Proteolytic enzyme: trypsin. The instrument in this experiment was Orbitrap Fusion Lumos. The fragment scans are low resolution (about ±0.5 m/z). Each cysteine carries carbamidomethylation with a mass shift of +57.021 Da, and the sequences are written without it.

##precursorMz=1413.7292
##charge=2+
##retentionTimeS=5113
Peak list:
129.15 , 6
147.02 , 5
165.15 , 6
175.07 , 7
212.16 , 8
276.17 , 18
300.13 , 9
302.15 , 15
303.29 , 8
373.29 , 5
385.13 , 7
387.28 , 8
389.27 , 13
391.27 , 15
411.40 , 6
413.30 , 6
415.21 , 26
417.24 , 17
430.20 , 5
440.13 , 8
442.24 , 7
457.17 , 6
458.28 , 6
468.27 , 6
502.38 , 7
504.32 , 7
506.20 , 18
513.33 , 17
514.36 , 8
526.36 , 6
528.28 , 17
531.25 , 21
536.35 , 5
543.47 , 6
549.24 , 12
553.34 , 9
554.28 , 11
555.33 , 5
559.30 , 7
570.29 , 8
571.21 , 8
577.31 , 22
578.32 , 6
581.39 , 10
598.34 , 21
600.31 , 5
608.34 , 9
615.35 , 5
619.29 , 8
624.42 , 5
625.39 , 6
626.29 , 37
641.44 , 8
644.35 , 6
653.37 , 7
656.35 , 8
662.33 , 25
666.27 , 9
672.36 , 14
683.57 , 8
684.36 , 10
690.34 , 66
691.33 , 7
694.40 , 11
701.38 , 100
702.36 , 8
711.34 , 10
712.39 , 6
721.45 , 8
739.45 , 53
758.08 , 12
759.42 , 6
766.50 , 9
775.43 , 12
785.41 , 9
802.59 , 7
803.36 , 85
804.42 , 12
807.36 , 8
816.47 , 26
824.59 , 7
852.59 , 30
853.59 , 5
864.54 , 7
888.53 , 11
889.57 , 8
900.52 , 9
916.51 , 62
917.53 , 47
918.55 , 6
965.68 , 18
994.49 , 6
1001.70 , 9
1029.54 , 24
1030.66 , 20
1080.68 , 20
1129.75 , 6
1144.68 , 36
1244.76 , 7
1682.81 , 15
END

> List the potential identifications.
M[Oxidation]KDDAIIILDPVNQDVITDGLNNGVK
Match probability: 99%
Close rivals: none close

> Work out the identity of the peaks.
m/z 147.02: y_1
m/z 417.24: y_4
m/z 531.25: y_5
m/z 644.35: y_6
m/z 701.38: y_7
m/z 816.47: y_8
m/z 917.53: y_9
m/z 1129.75: y_11
m/z 1244.76: y_12
m/z 1682.81: y_16
m/z 276.17: b_2
m/z 391.27: b_3
m/z 506.20: b_4
m/z 577.31: b_5
m/z 690.34: b_6
m/z 803.36: b_7
m/z 916.51: b_8
m/z 1029.54: b_9
m/z 1144.68: b_10
m/z 129.15: y_1-H2O
m/z 513.33: y_5-H2O
m/z 626.29: y_6-H2O
m/z 684.36: y_7-NH3
m/z 900.52: y_9-NH3
m/z 373.29: b_3-H2O
m/z 559.30: b_5-H2O
m/z 672.36: b_6-H2O
m/z 785.41: b_7-H2O
m/z 549.24: a_5
m/z 662.33: a_6
m/z 775.43: a_7
m/z 888.53: a_8
m/z 578.32: b_5 iso1
m/z 691.33: b_6 iso1
m/z 702.36: y_7 iso1
m/z 804.42: b_7 iso1
m/z 918.55: y_9 iso1

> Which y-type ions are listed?
y1, y4, y5, y6, y7, y8, y9, y11, y12 and y16.

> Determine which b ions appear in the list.
b2, b3, b4, b5, b6, b7, b8, b9 and b10.

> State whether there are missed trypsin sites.
Yes, 1; the enzyme did not cut after K2.

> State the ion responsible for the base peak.
What appears at m/z 701.38 is y_7, namely the last 7 residues (GLNNGVK), charge 1+.